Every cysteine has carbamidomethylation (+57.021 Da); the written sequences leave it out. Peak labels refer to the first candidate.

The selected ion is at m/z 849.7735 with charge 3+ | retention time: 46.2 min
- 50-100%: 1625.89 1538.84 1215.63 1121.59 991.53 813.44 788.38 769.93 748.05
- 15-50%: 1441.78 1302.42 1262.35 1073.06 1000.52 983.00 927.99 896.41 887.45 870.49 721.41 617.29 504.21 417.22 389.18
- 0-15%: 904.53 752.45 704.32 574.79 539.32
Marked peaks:
mz,ion
1121.59,y20^2
769.93,y14^2
1538.84,y14
1215.63,y11
1625.89,y15
813.44,y15^2
991.53,y18^2
788.38,y7
887.45,y8
1073.06,y19^2
983.00,y18-17^2
1441.78,y13
1000.52,y9
504.21,int. PYQD
389.18,int. PYQ
721.41,y13^2
417.22,y4
Assignment: TGFPYQDLSPLLSQLVSHFGANR
P(correct): 99%
Monoisotopic mass: 2546.2918 Da
Precursor error: +2.7 ppm
Intensity explained: 77%
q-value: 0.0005
Observed mass: 2546.299 Da
Order not shown by the fragments: T1-F3, Q6-L8, S13-Q14, S17-F19, G20-R23

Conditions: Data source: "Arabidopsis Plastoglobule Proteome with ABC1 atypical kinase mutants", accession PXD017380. In terms of species, the sample is from Arabidopsis thaliana. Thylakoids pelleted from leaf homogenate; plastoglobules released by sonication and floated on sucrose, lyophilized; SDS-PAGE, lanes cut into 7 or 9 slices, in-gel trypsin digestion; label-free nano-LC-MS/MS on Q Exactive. Experimental condition: strain: Col-0; time: 2.5 weeks growth; medium: soil, 16 hour photoperiod. Protein cleavage by trypsin. Analysis was carried out on Q Exactive.